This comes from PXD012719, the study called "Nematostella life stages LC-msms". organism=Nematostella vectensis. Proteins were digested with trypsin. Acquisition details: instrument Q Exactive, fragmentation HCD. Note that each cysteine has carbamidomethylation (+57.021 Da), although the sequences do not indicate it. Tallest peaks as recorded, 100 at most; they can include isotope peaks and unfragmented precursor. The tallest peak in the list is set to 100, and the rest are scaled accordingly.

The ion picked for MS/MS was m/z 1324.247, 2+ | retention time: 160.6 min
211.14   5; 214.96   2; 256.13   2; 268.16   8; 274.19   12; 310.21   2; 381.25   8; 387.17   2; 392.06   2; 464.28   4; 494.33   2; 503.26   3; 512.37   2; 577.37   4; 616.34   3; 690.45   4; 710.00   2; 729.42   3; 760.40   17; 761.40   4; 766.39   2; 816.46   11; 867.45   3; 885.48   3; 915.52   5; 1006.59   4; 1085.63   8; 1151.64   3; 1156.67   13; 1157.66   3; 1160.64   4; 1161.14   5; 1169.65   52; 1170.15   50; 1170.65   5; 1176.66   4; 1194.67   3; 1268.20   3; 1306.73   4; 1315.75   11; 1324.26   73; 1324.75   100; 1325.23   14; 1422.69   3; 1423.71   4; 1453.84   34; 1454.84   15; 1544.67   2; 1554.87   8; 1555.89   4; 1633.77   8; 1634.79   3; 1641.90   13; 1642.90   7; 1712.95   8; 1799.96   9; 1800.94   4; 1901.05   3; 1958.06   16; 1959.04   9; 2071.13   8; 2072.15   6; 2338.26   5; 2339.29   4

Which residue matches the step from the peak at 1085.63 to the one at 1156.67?
The gap comes to 71.04. The residue that fits is alanine (A), residue mass 71.04.

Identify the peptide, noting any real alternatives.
{"IPVPGILGTSASTPTVAGIVSLLNDVR": "highly likely, 90%"}

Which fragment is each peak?
1169.65 y24++, 1170.15 y24++ isotope, 1453.84 y14+, 1958.06 y20+, 1454.84 y14+ isotope, 1641.90 y16+, 1156.67 y11+, 274.19 y2+, 816.46 y7+, 1315.75 prec-NH3++, 1799.96 y18+, 1554.87 y15+, 1712.95 y17+, 1085.63 y10+, 2071.13 y21+, 381.25 internal PGIL, 268.16 internal PGI, 1642.90 y16+ isotope, 1170.65 y24++ 2nd isotope, 2338.26 y24+, 211.14 b2+, 1161.14 y24-H2O++ isotope, 915.52 y8+, 1160.64 y24-H2O++, 690.45 b7+, 464.28 b5+, 1006.59 b11+, 577.37 b6+, 1176.66 b13-H2O+, 616.34 y5+, 729.42 y6+, 1194.67 b13+, 503.26 y4+, 1901.05 y19+, 310.21 b3+

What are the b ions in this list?
b2, b3, b5, b6, b7, b11 and b13.